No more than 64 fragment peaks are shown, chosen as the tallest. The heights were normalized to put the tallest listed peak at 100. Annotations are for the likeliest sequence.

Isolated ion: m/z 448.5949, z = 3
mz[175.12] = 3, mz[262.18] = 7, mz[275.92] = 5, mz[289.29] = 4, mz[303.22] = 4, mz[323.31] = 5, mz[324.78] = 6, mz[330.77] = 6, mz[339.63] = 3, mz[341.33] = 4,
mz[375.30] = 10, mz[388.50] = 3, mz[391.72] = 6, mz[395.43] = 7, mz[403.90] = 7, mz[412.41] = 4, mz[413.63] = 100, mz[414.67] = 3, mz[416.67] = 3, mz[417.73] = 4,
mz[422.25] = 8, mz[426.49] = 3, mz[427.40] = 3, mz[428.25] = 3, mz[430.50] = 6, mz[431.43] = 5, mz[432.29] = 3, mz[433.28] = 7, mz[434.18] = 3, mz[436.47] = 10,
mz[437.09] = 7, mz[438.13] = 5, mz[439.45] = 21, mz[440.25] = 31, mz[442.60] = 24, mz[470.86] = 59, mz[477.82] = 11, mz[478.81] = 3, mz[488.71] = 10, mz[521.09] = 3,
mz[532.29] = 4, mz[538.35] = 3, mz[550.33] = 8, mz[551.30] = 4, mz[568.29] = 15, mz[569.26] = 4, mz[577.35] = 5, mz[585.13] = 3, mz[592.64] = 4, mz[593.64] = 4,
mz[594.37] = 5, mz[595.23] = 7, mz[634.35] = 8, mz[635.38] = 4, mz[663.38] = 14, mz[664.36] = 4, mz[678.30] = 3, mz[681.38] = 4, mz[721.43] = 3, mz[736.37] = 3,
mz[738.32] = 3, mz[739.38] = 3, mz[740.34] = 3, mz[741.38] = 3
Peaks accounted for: 175.12 (y1), 303.22 (y2), 439.45 (y7-H2O^2), 440.25 (y3), 442.60 (prec-H2O^3), 550.33 (b3), 551.30 (b3 iso1), 568.29 (y4), 569.26 (y4 iso1), 663.38 (b4), 664.36 (b4 iso1), 681.38 (y5)
Candidate: [TMTpro]-GSTLIQHQR, confident
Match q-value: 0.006; Order not shown by the fragments: G1-T3

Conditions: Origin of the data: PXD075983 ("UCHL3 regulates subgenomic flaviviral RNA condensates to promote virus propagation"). Source organism: Homo sapiens. Recorded for this sample: strain: HEK293; material: streptavidin pulldown of cell lysate; extract: biotinylated proteins (BASU proximity labelling, streptavidin enrichment); mixed conditions: ZIKV sfRNA-BoxB or control RNA motif, Zika virus or mock infection. The digesting enzyme was trypsin. MS instrument: Q Exactive HF | fragmentation: CID. Expect fragment mass errors of up to 0.5 m/z.